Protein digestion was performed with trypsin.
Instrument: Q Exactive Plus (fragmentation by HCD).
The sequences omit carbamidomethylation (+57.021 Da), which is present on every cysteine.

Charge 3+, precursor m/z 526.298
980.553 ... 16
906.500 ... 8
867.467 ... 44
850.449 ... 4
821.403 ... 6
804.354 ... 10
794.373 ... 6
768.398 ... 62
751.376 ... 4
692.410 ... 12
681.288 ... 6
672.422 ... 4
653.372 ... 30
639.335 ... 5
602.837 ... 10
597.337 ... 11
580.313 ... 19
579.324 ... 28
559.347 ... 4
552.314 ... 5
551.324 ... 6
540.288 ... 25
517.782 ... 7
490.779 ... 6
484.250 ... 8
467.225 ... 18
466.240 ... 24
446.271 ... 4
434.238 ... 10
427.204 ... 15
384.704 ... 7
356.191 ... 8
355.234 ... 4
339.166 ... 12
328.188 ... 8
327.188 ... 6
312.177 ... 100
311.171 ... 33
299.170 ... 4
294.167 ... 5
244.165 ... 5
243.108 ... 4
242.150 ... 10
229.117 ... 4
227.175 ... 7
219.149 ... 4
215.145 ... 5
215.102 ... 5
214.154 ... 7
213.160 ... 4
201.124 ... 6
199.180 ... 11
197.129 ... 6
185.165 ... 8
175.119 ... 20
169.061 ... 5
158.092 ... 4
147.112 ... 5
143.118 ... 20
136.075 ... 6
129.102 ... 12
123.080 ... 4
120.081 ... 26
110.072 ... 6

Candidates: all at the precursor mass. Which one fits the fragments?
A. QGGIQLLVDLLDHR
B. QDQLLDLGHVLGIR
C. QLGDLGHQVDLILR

QGGIQLLVDLLDHR, choice A.

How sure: 99%
Annotation:
y1 +R 175.119
y2 +H 312.177
y3 +D 427.204
y4 +L 540.288
y5 +L 653.372
y5^2 327.188
y6 +D 768.398
y6^2 384.704
y7 +V 867.467
y7^2 434.238
y8 +L 980.553
y8^2 490.779
b3 +QGG 243.108
b4 +I 356.191
b5 +Q 484.250
b6 +L 597.337
y2-H2O 294.167
y6-NH3 751.376
y10-NH3^2 602.837
b2-NH3 169.061
b4-NH3 339.166
b5-H2O 466.240
b5-NH3 467.225
b6-H2O 579.324
b6-NH3 580.313
b7-H2O 692.410
b9-H2O 906.500
a2 158.092
internal-LV-CO 185.165
internal-LL-CO 199.180
internal-DL-CO 201.124
internal-LV 213.160
internal-IQ-CO 214.154
internal-VD 215.102
internal-LL 227.175
internal-DL 229.117
internal-IQ 242.150
internal-GIQ 299.170
internal-LVD 328.188
internal-IQL 355.234
Imm-H 110.072